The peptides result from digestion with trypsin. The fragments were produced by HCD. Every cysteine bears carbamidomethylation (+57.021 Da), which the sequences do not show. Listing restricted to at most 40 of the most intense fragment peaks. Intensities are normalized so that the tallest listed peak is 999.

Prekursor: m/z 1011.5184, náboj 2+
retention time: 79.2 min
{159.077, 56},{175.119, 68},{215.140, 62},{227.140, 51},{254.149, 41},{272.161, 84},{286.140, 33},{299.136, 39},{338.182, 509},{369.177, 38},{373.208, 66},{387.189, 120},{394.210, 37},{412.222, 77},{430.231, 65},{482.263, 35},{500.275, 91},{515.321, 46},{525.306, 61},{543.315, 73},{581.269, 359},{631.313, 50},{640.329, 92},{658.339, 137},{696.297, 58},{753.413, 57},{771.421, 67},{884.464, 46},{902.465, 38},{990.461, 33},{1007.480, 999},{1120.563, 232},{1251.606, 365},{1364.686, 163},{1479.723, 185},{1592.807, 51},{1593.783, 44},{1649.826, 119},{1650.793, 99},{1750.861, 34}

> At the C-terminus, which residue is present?
R (arginine).

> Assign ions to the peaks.
ion	m/z
b2	159.077
y1	175.119
internal LT	215.140
b3-H2O	254.149
b3	272.161
internal GLD	286.140
y2	338.182
b4	373.208
internal TGLD	387.189
b5-H2O	412.222
b5	430.231
a6	515.321
b6-H2O	525.306
b6	543.315
y5	581.269
b7-H2O	640.329
b7	658.339
y6	696.297
b8-H2O	753.413
b8	771.421
b9-H2O	884.464
b9	902.465
y9-NH3	990.461
y9	1007.480
y10	1120.563
y11	1251.606
y12	1364.686
y13	1479.723
y14	1592.807
y15	1649.826
y16	1750.861

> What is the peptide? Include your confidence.
SALTGLDIMIPTLDGADYR
Estimated probability: 0.99

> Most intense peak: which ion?
The peak at m/z 1007.480 is the ion y9, which here means the last 9 residues (PTLDGADYR), charge 1+.

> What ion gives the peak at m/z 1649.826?
Identity of m/z 1649.826: y15 - the last 15 residues (GLDIMIPTLDGADYR), charge 1+.